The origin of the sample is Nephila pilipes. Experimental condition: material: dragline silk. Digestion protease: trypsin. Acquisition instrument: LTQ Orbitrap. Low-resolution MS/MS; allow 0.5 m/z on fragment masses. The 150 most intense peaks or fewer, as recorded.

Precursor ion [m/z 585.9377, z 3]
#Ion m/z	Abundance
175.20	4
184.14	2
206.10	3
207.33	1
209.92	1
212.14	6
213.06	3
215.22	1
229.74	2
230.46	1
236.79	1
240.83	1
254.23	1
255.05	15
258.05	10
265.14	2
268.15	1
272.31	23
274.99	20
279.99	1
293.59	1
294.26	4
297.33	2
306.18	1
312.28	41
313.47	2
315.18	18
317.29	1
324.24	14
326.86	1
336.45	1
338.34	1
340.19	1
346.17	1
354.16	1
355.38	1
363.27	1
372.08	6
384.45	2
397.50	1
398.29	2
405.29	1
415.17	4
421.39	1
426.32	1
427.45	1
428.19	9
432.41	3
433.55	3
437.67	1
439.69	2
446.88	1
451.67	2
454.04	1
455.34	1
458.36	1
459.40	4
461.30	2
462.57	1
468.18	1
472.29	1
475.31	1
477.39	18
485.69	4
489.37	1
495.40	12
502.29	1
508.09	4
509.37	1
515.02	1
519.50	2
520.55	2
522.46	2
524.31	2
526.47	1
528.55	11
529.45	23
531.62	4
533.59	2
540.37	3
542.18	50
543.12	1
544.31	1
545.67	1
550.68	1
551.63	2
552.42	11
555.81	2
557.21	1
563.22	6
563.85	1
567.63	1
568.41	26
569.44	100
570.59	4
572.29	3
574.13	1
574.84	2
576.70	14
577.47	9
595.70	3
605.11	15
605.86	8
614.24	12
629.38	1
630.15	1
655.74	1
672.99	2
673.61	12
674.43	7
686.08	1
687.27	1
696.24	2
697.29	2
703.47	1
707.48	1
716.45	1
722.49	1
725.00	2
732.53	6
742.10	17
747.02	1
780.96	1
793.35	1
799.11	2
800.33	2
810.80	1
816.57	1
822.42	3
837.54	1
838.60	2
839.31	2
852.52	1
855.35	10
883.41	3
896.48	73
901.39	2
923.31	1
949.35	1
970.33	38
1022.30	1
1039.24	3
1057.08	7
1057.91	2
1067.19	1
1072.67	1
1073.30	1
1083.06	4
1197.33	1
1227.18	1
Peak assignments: 542.18 b9++, 970.33 b8+, 272.31 y2+, 529.45 y4+, 274.99 b2+, 315.18 b5++, 605.11 b11-H2O++, 255.05 y2-NH3+, 576.70 b10-H2O++, 614.24 b11++, 855.35 b7+, 258.05 b2-NH3+, 428.19 b7++, 372.08 b3+, 485.69 b8++, 175.20 y1+, 415.17 y3-NH3+, 883.41 y8-H2O+, 265.14 y4++, 901.39 y8+
What it could be:
1. C[+57.0215]NPPC[+57.0215]ILDISGPC[+57.0215]PR	99%
Modifications: carbamidomethylation on C1, carbamidomethylation on C5 and carbamidomethylation on C13; Chemical formula: C72H118N22O23S3; Calculated mass: 1754.7902 Da; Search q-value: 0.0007; Protein's organism: Nephila pilipes; Measured neutral mass: 1754.791 Da; Stretches of unproven order: C1-N2, P4-C5, S10-G11, P12-C13